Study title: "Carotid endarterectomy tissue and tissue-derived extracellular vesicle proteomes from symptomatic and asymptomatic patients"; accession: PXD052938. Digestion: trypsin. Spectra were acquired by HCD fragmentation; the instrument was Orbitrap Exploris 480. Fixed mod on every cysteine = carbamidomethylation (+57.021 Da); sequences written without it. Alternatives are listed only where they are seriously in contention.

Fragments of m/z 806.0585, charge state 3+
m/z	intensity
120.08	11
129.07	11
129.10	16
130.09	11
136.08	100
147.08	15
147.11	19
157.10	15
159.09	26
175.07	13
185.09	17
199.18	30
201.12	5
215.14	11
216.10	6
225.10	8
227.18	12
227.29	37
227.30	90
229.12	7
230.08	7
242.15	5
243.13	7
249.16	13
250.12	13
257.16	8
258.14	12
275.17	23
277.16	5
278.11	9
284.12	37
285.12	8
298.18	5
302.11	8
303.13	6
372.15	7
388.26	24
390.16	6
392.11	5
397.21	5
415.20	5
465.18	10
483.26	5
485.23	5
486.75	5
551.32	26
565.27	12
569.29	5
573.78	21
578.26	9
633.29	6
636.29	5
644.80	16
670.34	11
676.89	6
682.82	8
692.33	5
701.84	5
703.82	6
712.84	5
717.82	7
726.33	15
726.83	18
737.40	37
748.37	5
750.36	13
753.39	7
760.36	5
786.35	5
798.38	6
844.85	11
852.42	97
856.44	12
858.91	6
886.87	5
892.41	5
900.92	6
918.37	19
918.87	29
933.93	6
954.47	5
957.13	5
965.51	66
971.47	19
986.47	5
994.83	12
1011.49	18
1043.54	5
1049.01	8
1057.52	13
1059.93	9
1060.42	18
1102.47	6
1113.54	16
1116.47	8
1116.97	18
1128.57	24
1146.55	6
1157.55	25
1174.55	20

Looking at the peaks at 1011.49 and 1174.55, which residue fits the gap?
A gap of 163.06 fits tyrosine (Y), residue mass 163.06.

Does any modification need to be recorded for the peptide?
No modification to report.

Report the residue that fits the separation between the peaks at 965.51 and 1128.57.
The separation is 163.06, consistent with tyrosine (Y) at residue mass 163.06.

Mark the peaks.
y_1 +K (147.11) | y_2 +Q (275.17) | y_3 +L (388.26) | y_4 +Y (551.32) | y_5 +W (737.40) | y_6 +D (852.42) | y_7 +L (965.51) | y_7 2+ (483.26) | y_8 +Y (1128.57) | y_14 2+ (900.92) | y_17 2+ +SLL (1057.52) | b_2 +SS (175.07) | b_3 +Q (303.13) | b_4 +S (390.16) | b_7 +LLH (753.39) | b_9 +SN (954.47) | b_10 +G (1011.49) | b_11 +Y (1174.55) | b_12 2+ +N (644.80) | b_13 2+ +Y (726.33) | y_1-H2O (129.10) | y_1-NH3 (130.09) | y_2-H2O (257.16) | y_2-NH3 (258.14) | y_14-NH3 2+ (892.41) | y_17-NH3 2+ (1049.01) | b_3-H2O (285.12) | b_4-H2O (372.15) | b_5-H2O (485.23) | b_12-NH3 2+ (636.29) | b_13-NH3 2+ (717.82) | a_2 (147.08) | a_11 (1146.55) | int. LL-CO (199.18) | int. SL (201.12) | int. SQ (216.10) | int. HS (225.10) | int. LL (227.18) | int. LD (229.12) | int. LQ (242.15) | int. YL-CO (249.16) | int. YN-CO (250.12) | int. YL (277.16) | int. YN (278.11) | int. DW (302.11) | int. LDW (415.20) | int. DWY (465.18) | int. YLDW (578.26) | immonium Y (136.08) | immonium W (159.09) | b_13 2+ isotope (726.83)

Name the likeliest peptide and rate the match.
SSQSLLHSNGYNYLDWYLQK (0.99)

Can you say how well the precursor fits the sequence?
Calculated m/z: 806.0571; error: +1.7 ppm.

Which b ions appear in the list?
b2, b3, b4, b7, b9, b10, b11, b12 and b13.

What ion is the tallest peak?
The peak at m/z 136.08 is the ion immonium Y, which here means the immonium ion of tyrosine.